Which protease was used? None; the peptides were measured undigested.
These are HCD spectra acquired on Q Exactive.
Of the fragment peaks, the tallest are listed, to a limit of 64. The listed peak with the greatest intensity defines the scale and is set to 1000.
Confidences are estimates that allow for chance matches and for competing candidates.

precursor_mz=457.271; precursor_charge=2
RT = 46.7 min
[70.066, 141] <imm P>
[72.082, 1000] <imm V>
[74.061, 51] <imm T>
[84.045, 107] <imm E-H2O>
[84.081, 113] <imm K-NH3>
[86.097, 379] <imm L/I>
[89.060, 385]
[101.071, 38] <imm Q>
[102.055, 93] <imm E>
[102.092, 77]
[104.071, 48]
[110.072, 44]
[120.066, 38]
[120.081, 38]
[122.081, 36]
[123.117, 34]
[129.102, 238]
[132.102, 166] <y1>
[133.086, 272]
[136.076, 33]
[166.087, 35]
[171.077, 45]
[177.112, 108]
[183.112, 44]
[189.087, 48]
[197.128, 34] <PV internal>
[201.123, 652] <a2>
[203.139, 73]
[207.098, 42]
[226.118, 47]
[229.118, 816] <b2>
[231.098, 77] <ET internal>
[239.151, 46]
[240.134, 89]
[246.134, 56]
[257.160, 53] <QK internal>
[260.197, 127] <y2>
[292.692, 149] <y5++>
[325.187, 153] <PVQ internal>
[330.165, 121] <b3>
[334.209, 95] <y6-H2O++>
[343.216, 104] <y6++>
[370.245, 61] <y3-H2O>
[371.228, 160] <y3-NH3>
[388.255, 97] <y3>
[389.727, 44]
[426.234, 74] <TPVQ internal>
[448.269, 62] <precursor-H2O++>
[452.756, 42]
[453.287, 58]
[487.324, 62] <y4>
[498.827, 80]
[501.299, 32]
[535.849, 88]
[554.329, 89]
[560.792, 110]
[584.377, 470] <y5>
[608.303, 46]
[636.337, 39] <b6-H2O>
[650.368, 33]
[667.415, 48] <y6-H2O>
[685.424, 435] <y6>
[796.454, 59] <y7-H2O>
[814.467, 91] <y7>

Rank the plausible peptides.
  VETPVQKL [0.99]

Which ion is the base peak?
m/z 72.082, ion imm V, the immonium ion of valine.